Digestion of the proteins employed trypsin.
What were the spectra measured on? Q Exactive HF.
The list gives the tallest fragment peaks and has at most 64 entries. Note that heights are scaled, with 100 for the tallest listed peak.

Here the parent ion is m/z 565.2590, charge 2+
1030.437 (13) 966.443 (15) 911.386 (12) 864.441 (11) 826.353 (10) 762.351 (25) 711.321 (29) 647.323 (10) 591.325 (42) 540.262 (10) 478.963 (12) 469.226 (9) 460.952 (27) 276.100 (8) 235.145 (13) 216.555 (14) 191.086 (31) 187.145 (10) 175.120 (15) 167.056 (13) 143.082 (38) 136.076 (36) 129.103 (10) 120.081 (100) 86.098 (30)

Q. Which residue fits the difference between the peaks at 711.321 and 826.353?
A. Measured gap 115.032 versus residue mass 115.027: a match to aspartate (D).

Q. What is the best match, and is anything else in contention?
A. VGFDGNAM[Oxidation]FR [99%]

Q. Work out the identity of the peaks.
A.
Imm-F 120.081
y6+ 711.321
y7-CH4SO+ 762.351
y9-CH4SO+ 966.443
y1+ 175.120
y9+ 1030.437
a2+ 129.103
y4+ 540.262
y7+ 826.353
y3+ 469.226

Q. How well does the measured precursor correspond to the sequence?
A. From the calculated m/z, 565.2584, an error of +1.1 ppm follows.

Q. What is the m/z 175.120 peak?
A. That's y1+ at m/z 175.120, in other words the last residue (R), charge 1+.